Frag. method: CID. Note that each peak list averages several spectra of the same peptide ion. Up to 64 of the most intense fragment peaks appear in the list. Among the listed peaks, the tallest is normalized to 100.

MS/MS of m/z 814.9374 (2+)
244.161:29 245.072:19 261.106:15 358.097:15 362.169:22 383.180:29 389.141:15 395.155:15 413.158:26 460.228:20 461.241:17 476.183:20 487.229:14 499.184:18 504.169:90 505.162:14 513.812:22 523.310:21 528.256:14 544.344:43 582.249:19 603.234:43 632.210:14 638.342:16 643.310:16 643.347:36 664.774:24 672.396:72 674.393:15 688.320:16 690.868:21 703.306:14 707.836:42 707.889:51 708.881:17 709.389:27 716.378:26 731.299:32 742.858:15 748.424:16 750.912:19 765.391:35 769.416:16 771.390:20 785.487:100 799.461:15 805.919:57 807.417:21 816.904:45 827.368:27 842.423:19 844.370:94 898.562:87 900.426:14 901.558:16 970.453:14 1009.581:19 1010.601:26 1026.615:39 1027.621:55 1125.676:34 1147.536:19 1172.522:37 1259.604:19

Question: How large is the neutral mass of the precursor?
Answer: Neutral mass: 1627.860 Da; formula: (m/z − 1.00728) × 2.

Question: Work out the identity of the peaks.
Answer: 244.16 y2; 544.34 y5; 672.40 y6; 785.49 y7; 898.56 y8; 1026.62 y9; 513.81 y9^2; 1125.68 y10; 643.35 y11^2; 707.89 y12^2; 765.39 y13^2; 504.17 b4; 603.23 b5; 731.30 b6; 844.37 b7; 1009.58 y9-NH3; 703.31 a6; 805.92 precursor-H2O^2; 245.07 int DE; 389.14 int EC(cam)V

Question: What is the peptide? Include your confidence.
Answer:
- VDEC(cam)VQLLQATKPK	confident

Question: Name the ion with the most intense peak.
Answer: That peak, m/z 785.487, is y7: the last 7 residues (LQATKPK), charge 1+.

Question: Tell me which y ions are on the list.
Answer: y2, y5, y6, y7, y8, y9, y10, y11, y12 and y13.

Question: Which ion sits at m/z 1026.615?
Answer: m/z 1026.615 corresponds to y9, i.e. the last 9 residues (QLLQATKPK), charge 1+.